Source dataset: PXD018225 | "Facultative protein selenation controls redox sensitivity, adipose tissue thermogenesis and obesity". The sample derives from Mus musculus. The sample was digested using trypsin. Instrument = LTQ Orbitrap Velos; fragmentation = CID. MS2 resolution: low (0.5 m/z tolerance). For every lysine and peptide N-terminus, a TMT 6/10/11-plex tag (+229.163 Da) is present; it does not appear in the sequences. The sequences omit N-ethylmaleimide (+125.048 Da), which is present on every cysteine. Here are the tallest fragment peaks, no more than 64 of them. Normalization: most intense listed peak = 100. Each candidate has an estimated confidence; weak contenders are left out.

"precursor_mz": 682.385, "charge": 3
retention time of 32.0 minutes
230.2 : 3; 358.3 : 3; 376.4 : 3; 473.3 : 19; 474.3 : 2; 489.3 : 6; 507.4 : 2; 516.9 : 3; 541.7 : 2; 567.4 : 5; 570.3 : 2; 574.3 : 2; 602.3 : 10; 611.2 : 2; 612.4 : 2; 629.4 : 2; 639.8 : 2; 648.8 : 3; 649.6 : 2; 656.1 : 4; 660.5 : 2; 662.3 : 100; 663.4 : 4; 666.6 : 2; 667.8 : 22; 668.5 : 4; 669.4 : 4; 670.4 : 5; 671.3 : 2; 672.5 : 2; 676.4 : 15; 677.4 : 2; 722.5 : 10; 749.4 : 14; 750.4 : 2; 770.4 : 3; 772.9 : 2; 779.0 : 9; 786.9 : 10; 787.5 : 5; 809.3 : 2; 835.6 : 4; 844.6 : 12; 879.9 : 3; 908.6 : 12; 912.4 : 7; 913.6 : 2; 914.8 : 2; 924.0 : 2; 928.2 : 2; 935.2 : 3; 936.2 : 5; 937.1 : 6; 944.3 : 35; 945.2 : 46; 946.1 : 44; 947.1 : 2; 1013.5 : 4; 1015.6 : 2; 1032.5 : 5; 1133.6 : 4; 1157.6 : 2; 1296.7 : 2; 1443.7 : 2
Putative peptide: GAMIFYTSGTTGRPK
ID confidence: confident, 99%
Alternative assignments: -
PTMs: only the fixed ones
Share of listed intensity explained: 33%
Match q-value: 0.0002
From protein: Malonate--CoA ligase ACSF3, mitochondrial (Acsf3, Q3URE1)
Residues: 196-210
Taxon: Mus musculus
Neutral mass: 2044.133 Da
Annotation: 376.4 is y1+ | 473.3 is y2+ | 474.3 is y2+ isotope | 489.3 is b3+ | 516.9 is y8++ | 567.4 is y9++ | 574.3 is a4+ | 602.3 is b4+ | 612.4 is y3-NH3+ | 629.4 is y3+ | 648.8 is y10++ | 676.4 is p-H2O+++ | 722.5 is y11++ | 749.4 is b5+ | 750.4 is b5+ isotope | 779.0 is y12++ | 786.9 is b13++ | 787.5 is y5+ | 844.6 is y13++ | 879.9 is y14++ | 912.4 is b6+ | 913.6 is b6+ isotope | 1013.5 is b7+ | 1032.5 is y8+ | 1133.6 is y9+ | 1157.6 is b9+ | 1296.7 is y10+ | 1443.7 is y11+